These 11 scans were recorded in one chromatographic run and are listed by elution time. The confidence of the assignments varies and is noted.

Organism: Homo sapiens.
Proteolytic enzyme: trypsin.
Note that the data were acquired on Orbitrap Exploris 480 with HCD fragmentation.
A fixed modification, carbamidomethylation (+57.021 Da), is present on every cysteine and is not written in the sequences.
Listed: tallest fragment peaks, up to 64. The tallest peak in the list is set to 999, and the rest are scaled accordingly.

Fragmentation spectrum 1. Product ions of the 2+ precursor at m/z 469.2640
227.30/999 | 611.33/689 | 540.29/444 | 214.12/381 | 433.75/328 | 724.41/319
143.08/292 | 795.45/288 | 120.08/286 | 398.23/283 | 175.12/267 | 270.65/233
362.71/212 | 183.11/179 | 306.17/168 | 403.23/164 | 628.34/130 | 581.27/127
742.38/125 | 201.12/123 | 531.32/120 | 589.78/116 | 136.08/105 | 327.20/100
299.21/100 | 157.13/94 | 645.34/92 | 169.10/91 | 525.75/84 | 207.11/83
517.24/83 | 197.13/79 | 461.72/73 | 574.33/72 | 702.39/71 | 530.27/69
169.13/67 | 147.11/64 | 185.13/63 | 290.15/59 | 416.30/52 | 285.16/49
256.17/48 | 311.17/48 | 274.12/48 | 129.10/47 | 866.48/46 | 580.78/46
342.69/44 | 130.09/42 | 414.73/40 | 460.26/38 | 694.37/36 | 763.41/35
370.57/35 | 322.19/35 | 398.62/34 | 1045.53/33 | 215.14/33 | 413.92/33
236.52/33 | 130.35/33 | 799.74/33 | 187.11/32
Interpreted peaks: {"175.12": "y1 +R", "290.15": "y2 +D", "403.23": "y3 +L", "540.29": "y4 +H", "270.65": "y4^2", "611.33": "y5 +A", "306.17": "y5^2", "724.41": "y6 +L", "362.71": "y6^2", "795.45": "y7 +A", "398.23": "y7^2", "866.48": "y8 +A", "433.75": "y8^2", "143.08": "b2 +AA", "214.12": "b3 +A", "327.20": "b4 +L", "763.41": "b8", "299.21": "a4", "460.26": "precursor-18^2", "157.13": "int AL-28", "185.13": "int AL", "256.17": "int AAL", "322.19": "int LAH"}
Best match: AAALAHLDR (prob. 99%)

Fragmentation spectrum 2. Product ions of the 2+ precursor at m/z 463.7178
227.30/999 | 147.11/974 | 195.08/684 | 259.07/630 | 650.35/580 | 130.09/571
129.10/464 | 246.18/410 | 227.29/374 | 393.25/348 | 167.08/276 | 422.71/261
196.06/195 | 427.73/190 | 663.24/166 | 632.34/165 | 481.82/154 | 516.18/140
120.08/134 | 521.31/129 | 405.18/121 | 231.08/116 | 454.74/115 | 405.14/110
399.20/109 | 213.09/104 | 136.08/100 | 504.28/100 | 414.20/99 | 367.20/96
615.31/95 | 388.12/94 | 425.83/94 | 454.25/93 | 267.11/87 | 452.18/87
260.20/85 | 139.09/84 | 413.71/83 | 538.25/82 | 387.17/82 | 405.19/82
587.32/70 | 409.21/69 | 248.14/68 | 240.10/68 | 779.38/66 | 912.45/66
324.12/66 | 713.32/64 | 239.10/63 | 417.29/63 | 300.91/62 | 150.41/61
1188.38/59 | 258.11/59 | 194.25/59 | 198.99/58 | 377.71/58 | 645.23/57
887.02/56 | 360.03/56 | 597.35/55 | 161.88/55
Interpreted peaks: no ion series assigned
Best match: unassigned

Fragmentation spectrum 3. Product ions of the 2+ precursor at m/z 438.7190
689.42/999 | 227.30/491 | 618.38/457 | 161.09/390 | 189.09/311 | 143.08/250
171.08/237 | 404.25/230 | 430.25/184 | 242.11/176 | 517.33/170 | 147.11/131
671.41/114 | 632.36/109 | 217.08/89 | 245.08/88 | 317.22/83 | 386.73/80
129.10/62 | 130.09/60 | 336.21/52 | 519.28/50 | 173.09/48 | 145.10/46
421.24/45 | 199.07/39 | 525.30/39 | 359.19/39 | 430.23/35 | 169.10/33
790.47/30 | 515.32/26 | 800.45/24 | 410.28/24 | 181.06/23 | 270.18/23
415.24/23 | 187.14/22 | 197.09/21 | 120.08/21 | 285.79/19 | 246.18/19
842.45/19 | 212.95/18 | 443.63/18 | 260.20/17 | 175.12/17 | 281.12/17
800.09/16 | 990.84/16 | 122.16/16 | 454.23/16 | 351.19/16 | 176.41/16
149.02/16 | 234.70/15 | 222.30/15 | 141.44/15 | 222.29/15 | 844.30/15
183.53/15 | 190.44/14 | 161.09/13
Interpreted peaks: {"147.11": "y1 +K", "246.18": "y2 +V", "317.22": "y3 +A", "404.25": "y4 +S", "519.28": "y5 +D", "632.36": "y6 +I", "245.08": "b2 +DE", "129.10": "y1-18", "130.09": "y1-17", "217.08": "a2"}
Best match: DEIDSAVK (prob. 90%)

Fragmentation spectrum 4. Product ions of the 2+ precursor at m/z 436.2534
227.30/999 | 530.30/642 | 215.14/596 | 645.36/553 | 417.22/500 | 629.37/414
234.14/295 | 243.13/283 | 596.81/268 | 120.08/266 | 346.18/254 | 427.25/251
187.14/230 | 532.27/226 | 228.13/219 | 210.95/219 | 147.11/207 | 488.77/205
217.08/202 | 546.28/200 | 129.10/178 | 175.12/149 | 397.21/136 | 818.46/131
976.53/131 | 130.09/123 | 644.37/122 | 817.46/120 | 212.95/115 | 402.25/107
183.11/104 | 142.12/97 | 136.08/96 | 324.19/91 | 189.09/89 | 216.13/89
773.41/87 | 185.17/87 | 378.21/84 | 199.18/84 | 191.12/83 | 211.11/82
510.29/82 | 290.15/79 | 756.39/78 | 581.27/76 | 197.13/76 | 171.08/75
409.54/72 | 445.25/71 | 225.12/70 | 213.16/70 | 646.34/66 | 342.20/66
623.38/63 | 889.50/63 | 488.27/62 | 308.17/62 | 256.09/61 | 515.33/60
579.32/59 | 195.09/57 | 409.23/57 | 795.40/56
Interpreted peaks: {"175.12": "y1 +R", "346.18": "y3 +GN", "417.22": "y4 +A", "530.30": "y5 +L", "629.37": "y6 +V", "243.13": "b2 +EL", "342.20": "b3 +V", "225.12": "b2-18", "324.19": "b3-18", "215.14": "a2", "427.25": "precursor-18^2"}
Best match: ELVLAGNR (prob. 99%)
Likely also present: ITDSAGHILYSK [z=3] - y1 147.11, y2 234.14, y3 397.21, y4 510.29, y5 623.38, b8 795.40, y7 817.46

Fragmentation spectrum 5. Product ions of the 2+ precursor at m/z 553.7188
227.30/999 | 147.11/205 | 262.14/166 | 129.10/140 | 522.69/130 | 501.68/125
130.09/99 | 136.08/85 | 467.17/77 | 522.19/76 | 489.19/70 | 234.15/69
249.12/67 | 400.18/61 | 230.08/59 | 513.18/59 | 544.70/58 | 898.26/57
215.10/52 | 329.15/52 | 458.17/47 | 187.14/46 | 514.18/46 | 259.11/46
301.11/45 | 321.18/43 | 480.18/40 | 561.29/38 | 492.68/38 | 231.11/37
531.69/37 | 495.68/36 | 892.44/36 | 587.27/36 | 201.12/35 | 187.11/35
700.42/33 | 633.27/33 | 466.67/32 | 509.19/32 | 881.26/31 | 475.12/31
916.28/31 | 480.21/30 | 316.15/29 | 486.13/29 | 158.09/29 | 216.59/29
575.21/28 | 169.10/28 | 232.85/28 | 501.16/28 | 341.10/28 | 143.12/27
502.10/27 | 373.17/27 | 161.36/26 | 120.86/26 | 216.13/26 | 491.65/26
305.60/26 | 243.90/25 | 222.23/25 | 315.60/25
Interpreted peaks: {"147.11": "y1 +K", "262.14": "y2 +D", "129.10": "y1-18", "130.09": "y1-17", "259.11": "b2-17"}
Best match: KM[+15.9949]FCDM[+15.9949]DK (prob. 90%)

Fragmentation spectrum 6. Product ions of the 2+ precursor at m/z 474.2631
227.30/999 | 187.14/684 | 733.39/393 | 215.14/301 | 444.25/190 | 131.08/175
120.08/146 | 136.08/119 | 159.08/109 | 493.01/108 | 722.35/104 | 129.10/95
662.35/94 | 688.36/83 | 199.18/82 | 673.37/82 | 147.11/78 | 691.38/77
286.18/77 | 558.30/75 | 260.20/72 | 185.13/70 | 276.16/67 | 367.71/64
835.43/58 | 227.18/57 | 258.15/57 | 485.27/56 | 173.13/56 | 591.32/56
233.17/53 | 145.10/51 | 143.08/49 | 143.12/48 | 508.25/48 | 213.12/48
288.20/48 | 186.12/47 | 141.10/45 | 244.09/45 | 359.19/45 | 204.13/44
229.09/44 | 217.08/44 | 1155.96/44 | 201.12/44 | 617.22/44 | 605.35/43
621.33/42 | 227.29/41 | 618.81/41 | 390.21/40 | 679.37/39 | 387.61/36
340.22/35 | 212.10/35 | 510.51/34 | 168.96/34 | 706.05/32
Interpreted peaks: {"147.11": "y1 +K", "276.16": "y2 +E", "444.25": "y4 +PA", "591.32": "y5 +F", "662.35": "y6 +A", "733.39": "y7 +A", "215.14": "b2 +TL", "286.18": "b3 +A", "129.10": "y1-18", "258.15": "y2-18", "187.14": "a2", "120.08": "Imm-F"}
Best match: TLAAFPAEK (prob. 99%)

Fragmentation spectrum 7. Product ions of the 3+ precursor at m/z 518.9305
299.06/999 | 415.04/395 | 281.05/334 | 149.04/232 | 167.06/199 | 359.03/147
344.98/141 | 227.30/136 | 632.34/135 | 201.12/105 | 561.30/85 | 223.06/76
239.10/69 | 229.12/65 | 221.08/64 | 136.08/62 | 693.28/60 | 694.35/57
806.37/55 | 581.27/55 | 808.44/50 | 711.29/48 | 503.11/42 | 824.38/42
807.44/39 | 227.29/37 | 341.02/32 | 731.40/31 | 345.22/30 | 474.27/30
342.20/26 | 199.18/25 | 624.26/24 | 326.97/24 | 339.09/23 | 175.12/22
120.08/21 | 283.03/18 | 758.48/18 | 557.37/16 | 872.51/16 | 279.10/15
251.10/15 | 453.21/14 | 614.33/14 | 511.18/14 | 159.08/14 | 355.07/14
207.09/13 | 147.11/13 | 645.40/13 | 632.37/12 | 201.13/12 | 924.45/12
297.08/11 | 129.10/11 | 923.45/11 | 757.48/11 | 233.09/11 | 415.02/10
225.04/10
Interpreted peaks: {"175.12": "y1 +R", "345.22": "y3 +AV", "474.27": "y4 +E", "561.30": "y5 +S", "632.34": "y6 +A", "731.40": "y7 +V", "511.18": "b4", "624.26": "b5 +L", "711.29": "b6 +S", "824.38": "b7 +L", "923.45": "b8 +V", "614.33": "y6-18", "693.28": "b6-18", "806.37": "b7-18", "924.45": "b8+i"}
Best match: DHEELSLVASEAVR (prob. 90%)

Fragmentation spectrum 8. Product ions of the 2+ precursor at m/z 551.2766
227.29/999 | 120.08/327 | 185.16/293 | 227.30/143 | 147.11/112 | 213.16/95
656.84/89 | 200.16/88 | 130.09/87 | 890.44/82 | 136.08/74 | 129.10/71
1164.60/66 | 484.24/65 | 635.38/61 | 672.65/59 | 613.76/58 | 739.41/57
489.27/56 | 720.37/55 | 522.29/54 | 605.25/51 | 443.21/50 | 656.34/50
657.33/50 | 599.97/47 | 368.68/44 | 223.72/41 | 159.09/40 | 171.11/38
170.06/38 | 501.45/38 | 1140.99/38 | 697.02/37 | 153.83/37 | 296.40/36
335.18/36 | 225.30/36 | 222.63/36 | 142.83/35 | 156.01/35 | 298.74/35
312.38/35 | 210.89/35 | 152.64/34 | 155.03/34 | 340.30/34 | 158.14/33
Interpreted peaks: no ion series assigned
Best match: no reliable match

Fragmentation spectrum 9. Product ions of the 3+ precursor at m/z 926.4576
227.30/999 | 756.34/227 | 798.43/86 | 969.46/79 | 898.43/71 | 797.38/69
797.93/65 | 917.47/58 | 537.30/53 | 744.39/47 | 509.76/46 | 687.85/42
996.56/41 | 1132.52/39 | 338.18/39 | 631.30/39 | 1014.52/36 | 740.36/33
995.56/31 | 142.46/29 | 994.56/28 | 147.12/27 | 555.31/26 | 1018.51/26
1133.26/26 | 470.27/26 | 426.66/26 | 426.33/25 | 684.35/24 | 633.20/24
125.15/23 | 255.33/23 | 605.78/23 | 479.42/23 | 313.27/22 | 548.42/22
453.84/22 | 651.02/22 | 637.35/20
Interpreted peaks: {"338.18": "y2 +YR", "740.36": "y6", "797.38": "y7 +G", "898.43": "y8 +T", "969.46": "y9 +A", "1132.52": "y10 +Y", "1018.51": "b10", "509.76": "b10^2", "631.30": "b13^2 +ADG", "687.85": "b14^2 +I", "744.39": "b15^2 +L"}
Best match: HPPVVM[+15.9949]NGAVADGILASYATGSSVEYR (prob. 90%)

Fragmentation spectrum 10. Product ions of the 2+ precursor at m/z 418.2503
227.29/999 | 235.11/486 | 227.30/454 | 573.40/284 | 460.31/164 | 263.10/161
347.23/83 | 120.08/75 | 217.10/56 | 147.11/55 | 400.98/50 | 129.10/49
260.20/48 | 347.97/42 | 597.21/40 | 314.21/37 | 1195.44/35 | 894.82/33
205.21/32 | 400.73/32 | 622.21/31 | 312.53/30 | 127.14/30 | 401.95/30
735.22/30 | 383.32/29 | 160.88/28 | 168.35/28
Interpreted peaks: {"147.11": "y1 +K", "260.20": "y2 +L", "347.23": "y3 +S", "460.31": "y4 +L", "573.40": "y5 +L", "263.10": "b2 +DF", "129.10": "y1-18", "235.11": "a2", "314.21": "int LLS", "120.08": "Imm-F"}
Best match: DFLLSLK (prob. 99%)

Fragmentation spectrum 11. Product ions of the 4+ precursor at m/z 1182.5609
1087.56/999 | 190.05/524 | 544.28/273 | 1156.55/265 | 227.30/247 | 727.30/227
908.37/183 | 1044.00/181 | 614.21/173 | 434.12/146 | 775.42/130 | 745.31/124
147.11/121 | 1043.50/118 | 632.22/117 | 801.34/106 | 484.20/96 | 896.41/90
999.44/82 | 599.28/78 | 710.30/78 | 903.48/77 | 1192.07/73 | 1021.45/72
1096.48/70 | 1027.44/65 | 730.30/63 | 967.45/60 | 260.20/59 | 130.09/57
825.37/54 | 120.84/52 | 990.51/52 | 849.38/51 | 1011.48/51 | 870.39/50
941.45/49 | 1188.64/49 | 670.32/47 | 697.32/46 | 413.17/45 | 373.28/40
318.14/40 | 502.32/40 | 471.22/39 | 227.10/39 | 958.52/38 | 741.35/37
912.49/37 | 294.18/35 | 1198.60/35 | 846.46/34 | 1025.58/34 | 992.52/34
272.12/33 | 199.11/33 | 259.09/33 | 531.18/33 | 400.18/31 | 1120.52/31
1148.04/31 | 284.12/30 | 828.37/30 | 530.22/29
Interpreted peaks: no ion series assigned
Best match: unidentified